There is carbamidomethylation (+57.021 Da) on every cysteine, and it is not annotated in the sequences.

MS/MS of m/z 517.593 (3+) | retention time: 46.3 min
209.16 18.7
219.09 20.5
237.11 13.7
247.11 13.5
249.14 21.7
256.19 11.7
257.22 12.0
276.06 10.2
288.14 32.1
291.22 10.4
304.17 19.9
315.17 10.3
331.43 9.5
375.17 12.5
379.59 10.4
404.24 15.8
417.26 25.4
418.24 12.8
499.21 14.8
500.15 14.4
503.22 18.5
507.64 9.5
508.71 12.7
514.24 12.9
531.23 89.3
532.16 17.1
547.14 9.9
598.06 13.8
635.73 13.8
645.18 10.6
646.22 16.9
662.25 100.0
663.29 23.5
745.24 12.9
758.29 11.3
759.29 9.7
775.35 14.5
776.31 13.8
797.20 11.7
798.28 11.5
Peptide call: VFQQADSLMNELR - confident
Modifications: none
Chemical formula: C66H107N19O22S
Calculated monoisotopic mass: 1549.7559 Da
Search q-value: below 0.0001
From protein: Amicoumacin kinase (amiN, O34640)
Observed mass: 1549.757 Da
Stretches of unproven order: V1-F2, A5-S7, L12-R13
Peak annotations: y2 288.14 | y3 417.26 | y3^2 209.16 | y4 531.23 | y5 662.25 | y6 775.35 | b2 247.11 | b3 375.17 | b4 503.22 | y4-NH3 514.24 | a2 219.09 | b7-H2O or y6-NH3 758.29 | y4 13C 532.16 | y5 13C 663.29

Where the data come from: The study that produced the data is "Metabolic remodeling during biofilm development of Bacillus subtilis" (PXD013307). Sample: Bacillus subtilis subsp. subtilis NCIB 3610 = ATCC 6051 = DSM 10. Sample conditions: strain: NCIB 3610; material: pellicle biofilm cells; time: 32 h. The sample was digested using trypsin. Fragmentation technique: HCD. MS2 resolution: low (0.5 m/z tolerance).